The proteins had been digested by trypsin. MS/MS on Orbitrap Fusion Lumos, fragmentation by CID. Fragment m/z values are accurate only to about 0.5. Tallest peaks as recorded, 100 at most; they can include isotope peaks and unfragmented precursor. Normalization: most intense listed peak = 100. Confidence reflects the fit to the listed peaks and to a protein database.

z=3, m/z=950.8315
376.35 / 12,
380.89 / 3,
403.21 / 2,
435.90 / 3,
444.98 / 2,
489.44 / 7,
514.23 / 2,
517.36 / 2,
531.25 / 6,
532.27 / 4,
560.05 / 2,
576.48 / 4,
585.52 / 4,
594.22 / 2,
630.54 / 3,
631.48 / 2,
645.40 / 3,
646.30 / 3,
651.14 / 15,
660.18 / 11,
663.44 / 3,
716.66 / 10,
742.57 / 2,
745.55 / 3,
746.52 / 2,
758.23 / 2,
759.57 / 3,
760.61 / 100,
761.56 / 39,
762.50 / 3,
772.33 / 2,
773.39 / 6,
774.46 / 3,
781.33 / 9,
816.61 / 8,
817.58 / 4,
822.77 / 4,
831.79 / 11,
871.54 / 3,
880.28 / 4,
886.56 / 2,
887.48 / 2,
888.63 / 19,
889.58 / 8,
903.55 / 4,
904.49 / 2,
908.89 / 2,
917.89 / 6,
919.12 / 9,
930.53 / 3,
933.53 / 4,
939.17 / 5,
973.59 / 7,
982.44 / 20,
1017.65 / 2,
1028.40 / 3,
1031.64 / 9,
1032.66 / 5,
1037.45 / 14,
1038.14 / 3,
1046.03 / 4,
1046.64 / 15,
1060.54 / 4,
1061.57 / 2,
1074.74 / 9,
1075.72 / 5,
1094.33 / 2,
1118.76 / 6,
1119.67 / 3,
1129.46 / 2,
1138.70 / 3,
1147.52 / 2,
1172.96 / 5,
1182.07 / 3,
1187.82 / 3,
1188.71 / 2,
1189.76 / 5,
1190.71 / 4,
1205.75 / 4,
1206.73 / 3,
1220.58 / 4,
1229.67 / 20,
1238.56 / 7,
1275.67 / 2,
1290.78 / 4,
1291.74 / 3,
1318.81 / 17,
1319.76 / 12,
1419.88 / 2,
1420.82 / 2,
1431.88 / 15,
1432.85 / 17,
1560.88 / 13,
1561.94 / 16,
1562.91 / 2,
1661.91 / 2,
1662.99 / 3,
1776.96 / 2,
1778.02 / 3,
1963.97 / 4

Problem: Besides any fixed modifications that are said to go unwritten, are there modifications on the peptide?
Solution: Yes, this peptide carries a TMT 6/10/11-plex tag on the N-terminus and a TMT 6/10/11-plex tag on K22.

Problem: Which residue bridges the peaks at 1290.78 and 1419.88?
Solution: Spacing 129.10 -> glutamate (E), residue mass 129.04.

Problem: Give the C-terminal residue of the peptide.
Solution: Lysine (K)

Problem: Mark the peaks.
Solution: 376.35 (y1), 576.48 (y3), 663.44 (y4), 760.61 (y5), 380.89 (y5^2+), 888.63 (y6), 1017.65 (y7), 1074.74 (y8), 1189.76 (y9), 1290.78 (y10), 1419.88 (y11), 517.36 (b2), 630.54 (b3), 745.55 (b4), 816.61 (b5), 903.55 (b6), 1031.64 (b7), 1118.76 (b8), 1205.75 (b9), 1318.81 (b10), 660.18 (b10^2+), 1431.88 (b11), 716.66 (b11^2+), 1560.88 (b12), 781.33 (b12^2+), 1661.91 (b13), 831.79 (b13^2+), 1776.96 (b14), 982.44 (b16^2+), 742.57 (y5-H2O), 746.52 (b4 iso1), 761.56 (y5 iso1), 817.58 (b5 iso1), 889.58 (y6 iso1), 904.49 (b6 iso1), 1032.66 (b7 iso1), 1075.72 (y8 iso1), 1119.67 (b8 iso1), 1190.71 (y9 iso1), 1206.73 (b9 iso1), 1291.74 (y10 iso1), 1319.76 (b10 iso1), 1420.82 (y11 iso1), 1561.94 (b12 iso1), 1778.02 (b14 iso1)

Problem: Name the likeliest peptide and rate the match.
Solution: (tmt)-WTLDASQSSLLETDGEQPSSLK(tmt)
Probability: 0.99